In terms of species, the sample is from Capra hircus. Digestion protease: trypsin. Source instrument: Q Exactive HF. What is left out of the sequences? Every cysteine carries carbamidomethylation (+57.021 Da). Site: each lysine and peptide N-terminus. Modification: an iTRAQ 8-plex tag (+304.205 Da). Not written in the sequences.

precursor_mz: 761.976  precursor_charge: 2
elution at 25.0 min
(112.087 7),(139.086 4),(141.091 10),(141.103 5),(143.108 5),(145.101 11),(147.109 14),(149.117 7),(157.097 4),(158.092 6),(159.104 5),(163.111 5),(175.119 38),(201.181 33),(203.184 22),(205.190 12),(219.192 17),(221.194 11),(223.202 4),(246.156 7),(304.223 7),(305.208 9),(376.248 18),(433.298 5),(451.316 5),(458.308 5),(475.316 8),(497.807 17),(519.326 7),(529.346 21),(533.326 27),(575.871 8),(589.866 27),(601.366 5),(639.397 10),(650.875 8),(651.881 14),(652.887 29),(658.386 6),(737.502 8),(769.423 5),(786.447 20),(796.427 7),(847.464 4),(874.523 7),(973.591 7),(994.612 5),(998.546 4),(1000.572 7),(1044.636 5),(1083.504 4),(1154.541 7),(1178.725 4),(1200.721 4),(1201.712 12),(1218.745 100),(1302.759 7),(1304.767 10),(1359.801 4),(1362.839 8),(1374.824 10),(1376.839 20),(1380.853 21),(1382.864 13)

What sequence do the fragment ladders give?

Precursor neutral mass is 1521.937 Da (m/z 761.976, charge state 2+).

y series, reading in from the C-terminus, initial value water plus a proton (19.018):
y1 175.119: +156.101 = R
y2 246.156: +71.037 = A
y4 458.308: +212.152 = perhaps L/I + V (order unknown)
y5 529.346: +71.038 = A
y6 658.386: +129.040 = E
y7 786.447: +128.061 = Q
End of the y ladder to MH+: 736.50 = K(+304.21) with the terminal +304.21

b series (read from the N-terminus; start 1.007, a proton):
b1 737.502: +736.495 = K(+304.21) with the terminal +304.21
b3 994.612: +257.110 = perhaps A + W, or E + Q (order unknown)
b5 1178.725: +184.113 = perhaps A + L/I (order unknown)
Step from the final b ion to the whole peptide (MH+ - H2O): 326.21 = unidentified residues

b 1178.725 plus y 458.308 differs from the neutral mass plus two protons by 113.08 = L/I
b 1178.725 plus y 246.156 differs from the neutral mass plus two protons by 99.07 = V

The peptide matched here is KQEALVAR; its mass is calculated as 1521.945 Da. The masses do not tell L from I, so that choice is not read from the ladders.

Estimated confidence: very high, 99%
Ions assigned: 175.119 y(1), 246.156 y(2), 458.308 y(4), 529.346 y(5), 658.386 y(6), 786.447 y(7), 737.502 b(1), 994.612 b(3), 533.326 b(4)(2+), 1178.725 b(5), 589.866 b(5)(2+), 639.397 b(6)(2+), 158.092 y(1)-NH3, 769.423 y(7)-NH3, 112.087 immonium R-NH3